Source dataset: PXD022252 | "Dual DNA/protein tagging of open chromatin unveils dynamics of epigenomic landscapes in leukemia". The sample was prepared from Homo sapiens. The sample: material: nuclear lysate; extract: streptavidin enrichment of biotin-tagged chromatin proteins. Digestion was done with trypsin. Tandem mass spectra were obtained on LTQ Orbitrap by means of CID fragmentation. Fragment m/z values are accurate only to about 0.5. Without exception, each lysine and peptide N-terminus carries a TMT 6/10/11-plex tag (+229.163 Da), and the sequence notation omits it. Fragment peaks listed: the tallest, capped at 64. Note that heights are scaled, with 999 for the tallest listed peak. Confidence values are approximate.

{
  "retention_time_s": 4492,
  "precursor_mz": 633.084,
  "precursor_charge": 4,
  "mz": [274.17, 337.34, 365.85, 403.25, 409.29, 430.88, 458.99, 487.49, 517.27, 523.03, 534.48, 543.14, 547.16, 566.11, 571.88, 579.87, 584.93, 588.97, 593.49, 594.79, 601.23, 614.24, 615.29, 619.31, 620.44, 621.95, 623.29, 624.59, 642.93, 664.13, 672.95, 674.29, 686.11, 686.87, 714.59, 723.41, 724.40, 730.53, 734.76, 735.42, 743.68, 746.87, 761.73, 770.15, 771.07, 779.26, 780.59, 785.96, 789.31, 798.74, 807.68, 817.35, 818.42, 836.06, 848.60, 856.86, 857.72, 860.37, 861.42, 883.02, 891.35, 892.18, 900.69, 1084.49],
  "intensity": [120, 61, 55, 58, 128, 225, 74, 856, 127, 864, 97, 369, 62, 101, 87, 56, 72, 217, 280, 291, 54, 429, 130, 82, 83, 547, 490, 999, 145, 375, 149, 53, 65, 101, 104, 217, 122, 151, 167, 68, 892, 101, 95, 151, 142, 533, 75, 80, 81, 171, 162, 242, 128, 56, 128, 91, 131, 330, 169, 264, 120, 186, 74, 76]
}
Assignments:
y14++ 743.68
y15++ 779.26
b10++ 623.29
b11-H2O++ 664.13
b3-H2O+ or y10++ 543.14
b6+ 860.37
y11++ 593.49
y7+ 817.35
b12++ 723.41
b6+ isotope 861.42
b14++ 807.68
y6+ 730.53
b11++ 672.95
y12++ 642.93
y7+ isotope 818.42
y7++ 409.29
y4+ 517.27
y2+ 274.17
b15++ 856.86
b5+ 789.31
y10+ 1084.49
b16++ 900.69
y8++ 458.99
y3+ 403.25
y6++ 365.85
b4+ 674.29
Call: AEMIDALANSVTPAVSVNNEVR
Chance of being right: 99%
Elemental formula: C104[13C]4H182N29[15N]O37S | Protein match: Transcription initiation factor TFIID subunit 2 (TAF2, Q6P1X5) | Order taken from the database: A1-I4, N9-S10, P13-A14, V17-N18, V21-R22